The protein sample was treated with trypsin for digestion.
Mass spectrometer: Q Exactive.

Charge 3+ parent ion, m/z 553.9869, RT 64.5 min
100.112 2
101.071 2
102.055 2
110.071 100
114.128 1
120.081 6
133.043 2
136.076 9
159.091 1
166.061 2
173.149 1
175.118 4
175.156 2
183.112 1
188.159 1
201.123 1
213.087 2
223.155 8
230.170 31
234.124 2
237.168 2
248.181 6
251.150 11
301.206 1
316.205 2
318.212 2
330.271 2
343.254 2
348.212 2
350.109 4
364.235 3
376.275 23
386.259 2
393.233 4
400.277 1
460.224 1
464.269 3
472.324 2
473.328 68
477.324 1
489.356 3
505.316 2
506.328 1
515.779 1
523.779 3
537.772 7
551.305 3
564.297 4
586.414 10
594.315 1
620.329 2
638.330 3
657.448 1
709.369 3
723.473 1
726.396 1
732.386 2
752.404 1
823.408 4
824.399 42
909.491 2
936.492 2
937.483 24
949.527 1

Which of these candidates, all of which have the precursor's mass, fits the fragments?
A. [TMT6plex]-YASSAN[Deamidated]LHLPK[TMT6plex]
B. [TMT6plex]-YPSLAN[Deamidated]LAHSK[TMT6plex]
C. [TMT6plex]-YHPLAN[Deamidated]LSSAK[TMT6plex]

(A)
The matched b and y ions number 14 for A, 2 for B and 2 for C.

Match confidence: 0.99
Fragment ions: {"110.071": "H immonium", "473.328": "y2", "824.399": "b6", "230.170": "intact tag", "937.483": "b7", "376.275": "y1", "251.150": "internal LH", "586.414": "y3", "136.076": "Y immonium", "223.155": "internal LH-CO", "537.772": "b8 2+", "393.233": "b1", "709.369": "b5", "464.269": "b2", "638.330": "b4", "364.235": "internal LHL", "551.305": "b3", "909.491": "a7", "237.168": "y2 2+", "620.329": "b4-H2O", "723.473": "y4", "594.315": "b9 2+"}